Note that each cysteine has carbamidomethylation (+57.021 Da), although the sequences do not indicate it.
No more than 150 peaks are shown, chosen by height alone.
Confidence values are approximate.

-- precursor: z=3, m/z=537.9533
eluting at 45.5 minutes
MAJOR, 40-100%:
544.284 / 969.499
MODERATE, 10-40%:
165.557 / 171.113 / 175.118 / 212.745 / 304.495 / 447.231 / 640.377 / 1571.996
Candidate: IREGIAVDDVPSANR, probability 90%
Calculated mass: 1610.8376 Da
Explained intensity: 83%
Bonds covered: 5 of 14
Precursor neutral mass: 1610.838 Da
Fragment matches:
internal GI 171.11
y1 175.12
y4 447.23
y5 544.28
b6 640.38
b9 969.50

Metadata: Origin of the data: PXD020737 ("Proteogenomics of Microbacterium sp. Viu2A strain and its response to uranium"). Taxonomy: Microbacterium sp. The sample: strain: Viu2A. Protease: trypsin. Recorded on Q Exactive HF.